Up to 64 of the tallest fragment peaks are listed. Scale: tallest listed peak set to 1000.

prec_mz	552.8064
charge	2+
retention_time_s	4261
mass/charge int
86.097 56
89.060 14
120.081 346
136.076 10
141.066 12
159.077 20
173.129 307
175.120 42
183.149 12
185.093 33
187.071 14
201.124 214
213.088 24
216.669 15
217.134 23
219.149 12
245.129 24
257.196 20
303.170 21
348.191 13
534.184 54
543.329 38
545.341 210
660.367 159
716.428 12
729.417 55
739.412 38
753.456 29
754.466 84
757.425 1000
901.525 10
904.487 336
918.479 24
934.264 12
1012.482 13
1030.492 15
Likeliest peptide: SIFPDGTIVR (99%)
PTMs: none; Calculated monoisotopic mass: 1103.5975 Da; Bond coverage: 5 of 9; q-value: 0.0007; Protein match: Centrosomal P4.1-associated protein (CPAP, Q9HC77); Location: 1263-1272; Residues the ladder does not order: S1-I2, G6-V9
Assignments: 86.10 = Imm-L/I; 120.08 = Imm-F; 141.07 = int(GT-18); 159.08 = int(GT); 173.13 = a2; 175.12 = y1; 185.09 = int(PD-28); 201.12 = b2; 213.09 = int(PD); 217.13 = int(FP-28); 245.13 = int(FP); 348.19 = b3; 545.34 = y5; 660.37 = y6; 739.41 = y7-18; 757.43 = y7; 904.49 = y8

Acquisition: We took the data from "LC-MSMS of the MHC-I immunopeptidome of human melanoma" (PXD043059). The sample originates from Homo sapiens. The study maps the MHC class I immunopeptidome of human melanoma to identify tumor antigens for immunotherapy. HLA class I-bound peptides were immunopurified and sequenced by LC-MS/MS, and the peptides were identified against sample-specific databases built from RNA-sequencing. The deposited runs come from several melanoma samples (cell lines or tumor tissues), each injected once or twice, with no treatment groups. Conditions of this sample: extract: MHC class I immunoprecipitated peptides. The samples were not digested with a protease. Acquisition instrument: orbitrap.